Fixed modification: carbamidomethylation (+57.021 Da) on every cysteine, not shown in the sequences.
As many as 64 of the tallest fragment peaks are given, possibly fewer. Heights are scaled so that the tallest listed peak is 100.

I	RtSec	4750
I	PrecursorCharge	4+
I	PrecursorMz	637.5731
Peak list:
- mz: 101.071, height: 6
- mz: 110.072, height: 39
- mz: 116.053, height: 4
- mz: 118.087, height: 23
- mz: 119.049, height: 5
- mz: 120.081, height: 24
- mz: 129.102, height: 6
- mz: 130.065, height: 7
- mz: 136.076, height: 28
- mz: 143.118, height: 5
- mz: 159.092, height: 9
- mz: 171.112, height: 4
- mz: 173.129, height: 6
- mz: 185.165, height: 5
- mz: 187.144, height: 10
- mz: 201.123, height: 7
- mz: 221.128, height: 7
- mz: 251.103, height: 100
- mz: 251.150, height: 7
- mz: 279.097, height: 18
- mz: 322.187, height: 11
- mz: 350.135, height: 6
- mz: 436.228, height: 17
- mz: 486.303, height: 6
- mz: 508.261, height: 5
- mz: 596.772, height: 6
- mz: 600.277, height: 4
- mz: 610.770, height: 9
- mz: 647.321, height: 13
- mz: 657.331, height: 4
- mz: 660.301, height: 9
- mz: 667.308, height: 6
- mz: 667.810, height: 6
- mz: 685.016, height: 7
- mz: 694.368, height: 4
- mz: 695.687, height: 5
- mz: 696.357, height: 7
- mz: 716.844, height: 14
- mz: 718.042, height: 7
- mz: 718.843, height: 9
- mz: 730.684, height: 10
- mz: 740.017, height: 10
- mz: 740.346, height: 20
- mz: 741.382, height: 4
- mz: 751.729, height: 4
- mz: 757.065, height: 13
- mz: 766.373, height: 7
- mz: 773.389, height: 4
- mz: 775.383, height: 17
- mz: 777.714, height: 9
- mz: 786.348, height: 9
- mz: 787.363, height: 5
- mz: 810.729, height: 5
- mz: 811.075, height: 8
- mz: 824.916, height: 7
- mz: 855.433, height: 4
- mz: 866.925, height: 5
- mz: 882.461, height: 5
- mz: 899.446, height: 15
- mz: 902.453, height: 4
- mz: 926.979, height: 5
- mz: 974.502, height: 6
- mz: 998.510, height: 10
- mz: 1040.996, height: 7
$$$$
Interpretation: DYALHWLVLGTHTSDEQNHLVV (prob. 99%)
Modified residues: none; Elemental formula: C115H171N31O35; Theoretical neutral mass: 2546.2554 Da; Matched intensity: 61%; Taxon: Homo sapiens; Measured neutral mass: 2546.263 Da; Stretches of unproven order: D1-Y2, G10-N18
Ion assignments:
m/z 118.087: y1
m/z 718.843: y13++
m/z 775.383: y14++
m/z 824.916: y15++
m/z 974.502: y17++
m/z 695.687: y18+++
m/z 757.065: y20+++
m/z 279.097: b2
m/z 350.135: b3
m/z 600.277: b5
m/z 786.348: b6
m/z 899.446: b7
m/z 998.510: b8
m/z 1040.996: b18++
m/z 740.017: b19+++
m/z 777.714: b20+++
m/z 810.729: b21+++
m/z 766.373: y14-H2O++
m/z 251.103: a2
m/z 143.118: int. LG-CO
m/z 171.112: int. LG
m/z 251.150: int. LH
m/z 322.187: int. ALH
m/z 101.071: Q immonium
m/z 110.072: H immonium
m/z 136.076: Y immonium
m/z 159.092: W immonium
m/z 740.346: b19+++ 13C

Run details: Sample from Homo sapiens. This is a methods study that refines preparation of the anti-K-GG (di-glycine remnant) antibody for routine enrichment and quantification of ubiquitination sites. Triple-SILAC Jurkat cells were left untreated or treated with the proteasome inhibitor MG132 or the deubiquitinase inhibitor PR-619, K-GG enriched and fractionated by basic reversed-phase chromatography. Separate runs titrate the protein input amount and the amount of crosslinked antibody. Experimental condition: strain: Jurkat; extract: K-GG peptide immunoprecipitation; method: SILAC triple labelling (light/medium/heavy), basic reversed-phase fractionation; fraction: basic reversed-phase fraction 3. Fragmented using HCD.